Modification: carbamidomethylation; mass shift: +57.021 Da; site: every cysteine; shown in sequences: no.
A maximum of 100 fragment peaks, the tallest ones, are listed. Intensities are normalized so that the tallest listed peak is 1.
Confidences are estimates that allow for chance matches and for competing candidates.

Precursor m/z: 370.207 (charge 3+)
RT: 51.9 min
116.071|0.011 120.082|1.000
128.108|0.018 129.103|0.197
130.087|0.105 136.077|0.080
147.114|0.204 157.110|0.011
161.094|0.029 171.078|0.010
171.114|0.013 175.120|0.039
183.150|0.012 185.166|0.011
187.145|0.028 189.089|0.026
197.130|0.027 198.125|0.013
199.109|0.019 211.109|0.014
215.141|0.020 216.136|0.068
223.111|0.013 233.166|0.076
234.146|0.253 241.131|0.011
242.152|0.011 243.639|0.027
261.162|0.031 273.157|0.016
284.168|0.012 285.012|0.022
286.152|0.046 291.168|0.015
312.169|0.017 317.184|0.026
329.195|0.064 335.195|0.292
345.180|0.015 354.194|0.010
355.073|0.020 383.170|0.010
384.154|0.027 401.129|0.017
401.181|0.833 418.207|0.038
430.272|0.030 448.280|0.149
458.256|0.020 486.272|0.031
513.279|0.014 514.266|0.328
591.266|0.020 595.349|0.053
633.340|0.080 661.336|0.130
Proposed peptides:
#1 REDIFITSK, about even, 50%
#2 REDLFITSK, about even, 50%
The sequence fits with Ile and with Leu.
Observed mass: 1107.599 Da
Identified fragments (top candidate): imm. F = 120.082, b3 = 401.181, b4 = 514.266, y3 = 335.195, y2 = 234.146, y1 = 147.114, y1-H2O = 129.103, y4 = 448.280, b5 = 661.336, y1-NH3 = 130.087, a5 = 633.340, IF-CO internal = 233.166, y2-H2O = 216.136, y5 = 595.349, b2 = 286.152, a4 = 486.272, IF internal = 261.162, y4-H2O = 430.272, TS-CO internal = 161.094, IT-CO internal = 187.145, IT-H2O internal = 197.130, b3-NH3 = 384.154, y3-H2O = 317.184, TS internal = 189.089, IT internal = 215.141, b3-H2O = 383.170, TS-H2O internal = 171.078

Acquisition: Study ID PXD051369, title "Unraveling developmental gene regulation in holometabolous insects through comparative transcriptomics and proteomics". Sample from Bombyx mori. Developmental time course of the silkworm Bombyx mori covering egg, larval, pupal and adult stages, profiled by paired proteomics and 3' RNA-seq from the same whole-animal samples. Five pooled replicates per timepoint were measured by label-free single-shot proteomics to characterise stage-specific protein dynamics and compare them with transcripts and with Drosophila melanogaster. Digestion of the proteins employed trypsin. Instrument: Orbitrap Exploris 480 (fragmentation by HCD).